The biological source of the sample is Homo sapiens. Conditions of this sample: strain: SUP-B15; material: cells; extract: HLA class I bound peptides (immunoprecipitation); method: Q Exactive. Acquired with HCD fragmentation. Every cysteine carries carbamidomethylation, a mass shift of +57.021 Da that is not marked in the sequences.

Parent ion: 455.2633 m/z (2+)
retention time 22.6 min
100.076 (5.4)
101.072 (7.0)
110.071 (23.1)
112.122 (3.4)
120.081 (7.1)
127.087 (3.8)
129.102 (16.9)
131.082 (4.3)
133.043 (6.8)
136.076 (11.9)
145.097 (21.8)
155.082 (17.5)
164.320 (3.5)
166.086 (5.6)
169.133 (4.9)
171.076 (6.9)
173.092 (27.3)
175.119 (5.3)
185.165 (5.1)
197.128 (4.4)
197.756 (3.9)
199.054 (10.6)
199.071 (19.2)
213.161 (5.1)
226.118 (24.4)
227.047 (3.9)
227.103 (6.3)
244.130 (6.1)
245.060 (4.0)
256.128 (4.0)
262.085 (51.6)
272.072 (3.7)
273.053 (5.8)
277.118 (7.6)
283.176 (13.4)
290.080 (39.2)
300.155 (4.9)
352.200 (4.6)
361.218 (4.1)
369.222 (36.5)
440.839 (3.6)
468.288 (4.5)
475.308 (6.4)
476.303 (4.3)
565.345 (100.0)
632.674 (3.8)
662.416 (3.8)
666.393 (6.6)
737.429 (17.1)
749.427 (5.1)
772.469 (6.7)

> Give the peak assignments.
mz,ion
565.345,y5
369.222,y3
173.092,b2
226.118,b3-H2O
145.097,a2
155.082,b2-H2O
737.429,y7
283.176,y5++
666.393,y6
244.130,b3
175.119,y1
169.133,internal PV-CO
352.200,y3-NH3
468.288,y4
197.128,internal PV

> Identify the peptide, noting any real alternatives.
ATATPVPPR (prob. 99%)

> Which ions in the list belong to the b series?
b2 and b3.

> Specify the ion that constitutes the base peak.
The peak at m/z 565.345 comes from y5, that is, the last 5 residues (PVPPR), charge 1+.